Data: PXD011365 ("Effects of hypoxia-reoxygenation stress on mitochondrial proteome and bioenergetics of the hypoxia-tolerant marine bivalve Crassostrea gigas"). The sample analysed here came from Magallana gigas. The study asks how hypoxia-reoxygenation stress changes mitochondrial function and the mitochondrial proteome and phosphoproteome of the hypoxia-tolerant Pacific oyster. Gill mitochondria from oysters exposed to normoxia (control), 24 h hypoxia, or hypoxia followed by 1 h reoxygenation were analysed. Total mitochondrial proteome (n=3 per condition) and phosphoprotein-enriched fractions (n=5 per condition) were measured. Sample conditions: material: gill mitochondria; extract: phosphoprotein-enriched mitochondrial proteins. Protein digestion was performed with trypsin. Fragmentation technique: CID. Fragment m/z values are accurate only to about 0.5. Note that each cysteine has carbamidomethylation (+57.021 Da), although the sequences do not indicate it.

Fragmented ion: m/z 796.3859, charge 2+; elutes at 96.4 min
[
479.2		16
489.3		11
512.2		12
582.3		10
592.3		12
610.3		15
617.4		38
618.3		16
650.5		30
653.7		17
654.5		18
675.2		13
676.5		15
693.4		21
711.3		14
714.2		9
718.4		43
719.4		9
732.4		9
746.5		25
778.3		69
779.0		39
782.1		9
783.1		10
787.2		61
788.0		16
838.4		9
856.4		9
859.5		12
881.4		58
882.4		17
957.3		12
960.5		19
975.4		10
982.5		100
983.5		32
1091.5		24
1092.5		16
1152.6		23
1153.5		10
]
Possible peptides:
1. EYFGLTYTGAQDVK: firm, 99%
Chemical formula: C73H106N16O24 | Calculated mass: 1590.7566 Da | Mass error: +0.4 ppm | Bonds covered: 7 of 13 | Precursor neutral mass: 1590.757 Da | Stretches of unproven order: E1-Y2, G4-L5, G9-A10, Q11-K14
Annotation:
[
479.2		16 (b4-H2O)
489.3		11 (y4)
512.2		12 (n/a)
582.3		10 (a5)
592.3		12 (b5-H2O)
610.3		15 (b5)
617.4		38 (y6)
618.3		16 (y6 M+1)
650.5		30 (y12^2)
653.7		17 (n/a)
654.5		18 (n/a)
675.2		13 (n/a)
676.5		15 (n/a)
693.4		21 (b6-H2O)
711.3		14 (b6)
714.2		9 (n/a)
718.4		43 (y7)
719.4		9 (y7 M+1)
732.4		9 (n/a)
746.5		25 (n/a)
778.3		69 (n/a)
779.0		39 (n/a)
782.1		9 (n/a)
783.1		10 (n/a)
787.2		61 (precursor-H2O^2)
788.0		16 (n/a)
838.4		9 (n/a)
856.4		9 (b7-H2O)
859.5		12 (n/a)
881.4		58 (y8)
882.4		17 (y8 M+1)
957.3		12 (n/a)
960.5		19 (n/a)
975.4		10 (b8)
982.5		100 (y9)
983.5		32 (y9 M+1)
1091.5		24 (n/a)
1092.5		16 (n/a)
1152.6		23 (y11)
1153.5		10 (y11 M+1)
]